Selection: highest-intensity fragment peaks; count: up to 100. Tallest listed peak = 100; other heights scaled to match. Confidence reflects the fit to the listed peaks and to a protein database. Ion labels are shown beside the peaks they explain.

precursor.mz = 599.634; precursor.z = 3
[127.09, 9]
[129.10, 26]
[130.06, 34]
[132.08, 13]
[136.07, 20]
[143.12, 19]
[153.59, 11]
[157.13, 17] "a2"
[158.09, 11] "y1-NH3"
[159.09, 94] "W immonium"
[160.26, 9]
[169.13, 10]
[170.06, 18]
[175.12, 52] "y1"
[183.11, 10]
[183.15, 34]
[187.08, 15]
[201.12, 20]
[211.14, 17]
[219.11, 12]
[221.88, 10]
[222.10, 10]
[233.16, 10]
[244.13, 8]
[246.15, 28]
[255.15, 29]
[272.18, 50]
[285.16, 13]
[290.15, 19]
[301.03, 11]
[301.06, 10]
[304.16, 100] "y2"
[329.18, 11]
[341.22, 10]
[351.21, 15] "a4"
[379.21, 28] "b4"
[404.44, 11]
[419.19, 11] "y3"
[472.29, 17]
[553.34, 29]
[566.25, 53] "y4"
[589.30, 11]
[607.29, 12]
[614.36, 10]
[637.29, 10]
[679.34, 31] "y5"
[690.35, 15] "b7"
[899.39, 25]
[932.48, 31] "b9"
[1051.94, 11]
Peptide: ALGHPVDLEWLFDER, confident
Chemical formula: C83H121N21O24; Share of listed intensity explained: 42%; Bond coverage: 8 of 14; Neutral mass: 1795.880 Da; Residues whose order the peaks leave open: A1-H4, P5-D7, L8-E9

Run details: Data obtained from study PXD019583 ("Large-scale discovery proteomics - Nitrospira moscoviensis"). The analysed material came from Nitrospira moscoviensis. Sample details: run type: fraction series; strain: M-1; genome: NZ_CP011801.1; material: cells; medium: NOB mineral salts medium with nitrite; setting: membrane bioreactor, steady state; extract: soluble protein fraction, high pH reversed-phase fractionated; fraction: high pH fraction 6. For digestion, trypsin was used. For these measurements the instrument was Q Exactive.